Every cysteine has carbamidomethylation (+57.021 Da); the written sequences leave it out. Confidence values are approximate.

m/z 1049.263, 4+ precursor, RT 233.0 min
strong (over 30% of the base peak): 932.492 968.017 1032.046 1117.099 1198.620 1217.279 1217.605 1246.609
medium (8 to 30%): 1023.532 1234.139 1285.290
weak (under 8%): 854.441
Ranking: {"LTQDSPGASRDTDYGYAYGLQAGVIQDITDKASVELGYR": "60%"}
Assigned peaks: y(15)++ (854.441) | y(17)++ (932.492) | y(18)++ (968.017) | y(19)++ (1032.046) | y(21)++ (1117.099) | y(22)++ (1198.620) | y(23)++ (1234.139) | y(34)+++ (1217.279) | y(19)-NH3++ (1023.532) | y(34)+++ 13C (1217.605)

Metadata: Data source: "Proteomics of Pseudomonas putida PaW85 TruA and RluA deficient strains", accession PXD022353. The sample was obtained from Pseudomonas putida KT2440. The sample: strain: PaW85 (KT2440 isogenic); material: whole cells; genotype: wild type; medium: M9 glucose + casamino acids; time: mid-log phase. Peptides were produced with trypsin as the protease. Instrument used: LTQ Orbitrap XL.